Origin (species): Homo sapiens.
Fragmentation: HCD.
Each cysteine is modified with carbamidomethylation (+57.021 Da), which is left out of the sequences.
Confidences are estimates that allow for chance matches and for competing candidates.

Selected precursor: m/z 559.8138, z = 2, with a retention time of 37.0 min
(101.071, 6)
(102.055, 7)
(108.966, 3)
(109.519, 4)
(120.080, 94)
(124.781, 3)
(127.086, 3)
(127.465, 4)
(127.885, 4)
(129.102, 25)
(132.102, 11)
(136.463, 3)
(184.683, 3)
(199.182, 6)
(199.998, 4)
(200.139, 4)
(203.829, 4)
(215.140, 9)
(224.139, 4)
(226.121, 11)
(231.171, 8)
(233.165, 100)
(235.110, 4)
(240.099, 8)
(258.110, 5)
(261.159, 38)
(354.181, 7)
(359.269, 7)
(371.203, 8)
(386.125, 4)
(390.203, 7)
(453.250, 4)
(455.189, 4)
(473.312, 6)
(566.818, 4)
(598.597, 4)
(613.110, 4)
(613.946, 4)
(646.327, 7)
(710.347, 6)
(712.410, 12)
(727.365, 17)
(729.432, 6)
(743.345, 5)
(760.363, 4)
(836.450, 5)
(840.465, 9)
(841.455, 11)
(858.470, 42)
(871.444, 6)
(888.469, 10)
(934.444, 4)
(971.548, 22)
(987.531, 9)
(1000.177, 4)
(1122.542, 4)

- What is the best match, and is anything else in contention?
  FLEQQNKVL - 99%

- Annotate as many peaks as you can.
  m/z 233.17: a2
m/z 120.08: F immonium
m/z 858.47: y7
m/z 261.16: b2
m/z 971.55: y8
m/z 712.41: y6-NH3
m/z 841.46: y7-NH3
m/z 132.10: y1
m/z 888.47: b7
m/z 840.47: y7-H2O
m/z 987.53: b8
m/z 371.20: int QNK
m/z 231.17: y2
m/z 240.10: int EQ-H2O
m/z 359.27: y3
m/z 390.20: b3
m/z 102.06: E immonium
m/z 646.33: b5
m/z 101.07: Q immonium
m/z 473.31: y4
m/z 729.43: y6
m/z 871.44: b7-NH3
m/z 258.11: int EQ
m/z 743.35: b6-NH3
m/z 760.36: b6